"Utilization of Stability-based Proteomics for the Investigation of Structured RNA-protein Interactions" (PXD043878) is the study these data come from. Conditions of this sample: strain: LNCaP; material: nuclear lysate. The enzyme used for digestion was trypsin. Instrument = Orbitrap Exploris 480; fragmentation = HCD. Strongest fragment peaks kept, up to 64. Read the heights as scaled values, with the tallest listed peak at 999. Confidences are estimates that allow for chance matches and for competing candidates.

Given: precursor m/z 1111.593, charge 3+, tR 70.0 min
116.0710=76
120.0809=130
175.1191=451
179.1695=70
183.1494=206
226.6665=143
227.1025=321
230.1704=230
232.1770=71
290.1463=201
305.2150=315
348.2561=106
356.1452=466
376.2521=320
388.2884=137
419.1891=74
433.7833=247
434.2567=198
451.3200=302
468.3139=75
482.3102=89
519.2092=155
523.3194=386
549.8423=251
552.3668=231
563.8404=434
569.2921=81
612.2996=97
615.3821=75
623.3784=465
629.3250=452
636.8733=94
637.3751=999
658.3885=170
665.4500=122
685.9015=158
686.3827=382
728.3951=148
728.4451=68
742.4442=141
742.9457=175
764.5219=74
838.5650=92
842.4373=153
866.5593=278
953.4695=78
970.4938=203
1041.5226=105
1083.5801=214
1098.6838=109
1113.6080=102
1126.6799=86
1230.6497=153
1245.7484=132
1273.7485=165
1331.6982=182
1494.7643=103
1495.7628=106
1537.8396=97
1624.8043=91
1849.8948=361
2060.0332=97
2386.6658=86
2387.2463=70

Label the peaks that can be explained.
175.1191 y1 | 290.1463 y2 | 419.1891 y3 | 629.3250 y5 | 728.3951 y6 | 842.4373 y7 | 970.4938 y8 | 1083.5801 y9 | 1230.6497 y10 | 1331.6982 y11 | 1494.7643 y12 | 1849.8948 y15 | 2060.0332 y17 | 434.2567 b1 | 866.5593 b2 | 433.7833 b2^2+ | 482.3102 b3^2+ | 1126.6799 b4 | 563.8404 b4^2+ | 1273.7485 b5 | 637.3751 b5^2+ | 685.9015 b6^2+ | 742.4442 b7^2+ | 612.2996 y5-17 | 953.4695 y8-17 | 838.5650 a2 | 1098.6838 a4 | 1245.7484 a5 | 227.1025 internal PE | 356.1452 internal PEE | 519.2092 internal PEEY | 120.0809 F immonium | 305.2150 tag ion | 742.9457 b7^2+ isotope | 1495.7628 y12 isotope

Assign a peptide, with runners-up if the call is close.
(tmtpro)-EK(tmtpro)PYFPIPEEYTFIQNVPLEDR
Match confidence: 99%
Lower-ranked matches: none found

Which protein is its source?
Heterogeneous nuclear ribonucleoprotein U (HNRNPU, Q00839), residues 463 to 484.